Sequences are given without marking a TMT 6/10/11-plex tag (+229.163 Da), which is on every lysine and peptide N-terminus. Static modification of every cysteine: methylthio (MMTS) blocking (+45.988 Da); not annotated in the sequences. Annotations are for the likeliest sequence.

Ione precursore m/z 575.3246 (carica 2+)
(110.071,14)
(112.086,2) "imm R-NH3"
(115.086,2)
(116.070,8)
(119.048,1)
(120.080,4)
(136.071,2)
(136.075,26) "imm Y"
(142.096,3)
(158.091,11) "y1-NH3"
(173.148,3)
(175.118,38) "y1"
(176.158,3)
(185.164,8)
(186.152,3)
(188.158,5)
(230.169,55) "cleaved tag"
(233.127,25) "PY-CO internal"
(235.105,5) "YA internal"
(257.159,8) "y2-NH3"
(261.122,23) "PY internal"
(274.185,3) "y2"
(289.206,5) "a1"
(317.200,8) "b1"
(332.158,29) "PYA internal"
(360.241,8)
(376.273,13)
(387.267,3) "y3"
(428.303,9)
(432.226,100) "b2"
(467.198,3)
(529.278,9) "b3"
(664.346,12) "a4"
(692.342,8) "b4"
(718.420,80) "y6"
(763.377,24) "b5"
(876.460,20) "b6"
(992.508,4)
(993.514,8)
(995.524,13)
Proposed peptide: SDPYALVR
Estimated probability: 99%
Mass error: -4.0 ppm
Explained intensity: 81%
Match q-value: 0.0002

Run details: The study's record names Mus musculus and Rattus norvegicus. Digested with trypsin. Instrument for these spectra: Q Exactive HF.